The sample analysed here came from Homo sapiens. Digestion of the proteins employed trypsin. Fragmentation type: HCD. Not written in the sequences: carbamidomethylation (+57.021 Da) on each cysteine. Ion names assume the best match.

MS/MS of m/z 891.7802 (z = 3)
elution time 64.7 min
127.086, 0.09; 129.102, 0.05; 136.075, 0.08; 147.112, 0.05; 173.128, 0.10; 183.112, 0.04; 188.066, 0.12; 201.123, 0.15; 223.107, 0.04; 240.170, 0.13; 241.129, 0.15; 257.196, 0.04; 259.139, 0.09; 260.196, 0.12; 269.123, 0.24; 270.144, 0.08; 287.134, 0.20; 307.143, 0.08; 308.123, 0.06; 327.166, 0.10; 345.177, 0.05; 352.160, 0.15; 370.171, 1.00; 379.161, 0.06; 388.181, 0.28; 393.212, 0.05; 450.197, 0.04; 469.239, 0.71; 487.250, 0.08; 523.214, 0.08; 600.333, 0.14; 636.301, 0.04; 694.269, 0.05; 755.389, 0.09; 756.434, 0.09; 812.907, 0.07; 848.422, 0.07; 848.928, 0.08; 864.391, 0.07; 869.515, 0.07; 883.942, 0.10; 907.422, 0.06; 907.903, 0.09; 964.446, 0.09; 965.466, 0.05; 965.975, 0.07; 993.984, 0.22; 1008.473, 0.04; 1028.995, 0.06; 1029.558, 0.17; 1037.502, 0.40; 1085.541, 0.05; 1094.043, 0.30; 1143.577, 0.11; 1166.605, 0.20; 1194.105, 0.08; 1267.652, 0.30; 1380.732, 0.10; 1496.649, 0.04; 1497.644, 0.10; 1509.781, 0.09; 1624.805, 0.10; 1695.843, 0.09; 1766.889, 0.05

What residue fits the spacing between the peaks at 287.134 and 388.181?
Measured gap 101.047 versus residue mass 101.048: a match to threonine (T).

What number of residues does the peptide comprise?
Length: 24 residues.

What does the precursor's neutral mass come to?
It comes to 2672.319 Da, via (m/z − 1.00728) × 3.

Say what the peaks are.
129.102 y1-H2O
136.075 Y immonium
147.112 y1
173.128 internal VT-CO
183.112 internal VT-H2O
188.066 b2
201.123 internal VT
259.139 a3
260.196 y2
269.123 b3-H2O
287.134 b3
308.123 internal SGY
370.171 b4-H2O
379.161 internal SGYA
388.181 b4
469.239 b5-H2O
487.250 b5
600.333 b6
755.389 y12²⁺
756.434 y6
812.907 y13²⁺
848.422 y14²⁺
848.928 y14²⁺ M+1
869.515 y7
883.942 y15²⁺
993.984 y17²⁺
1028.995 b19-NH3²⁺
1037.502 b19²⁺
1094.043 y19²⁺
1143.577 y20²⁺
1166.605 y9
1194.105 y21²⁺
1267.652 y10
1380.732 y11
1509.781 y12
1624.805 y13
1695.843 y14
1766.889 y15

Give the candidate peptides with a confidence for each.
[+43.0058]-GSVTVLSGYAADEITHCIRPQDIK
Confidence: near certain
Not ruled out: nothing close

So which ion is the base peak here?
What appears at m/z 370.171 is b4-H2O, namely the first 4 residues (GSVT), charge 1+ after loss of water.

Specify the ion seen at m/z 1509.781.
m/z 1509.781 is y12: the last 12 residues (EITHCIRPQDIK), charge 1+.

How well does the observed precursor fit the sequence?
With a calculated m/z of 891.7815, the error comes to -1.5 ppm.

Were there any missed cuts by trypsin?
None present.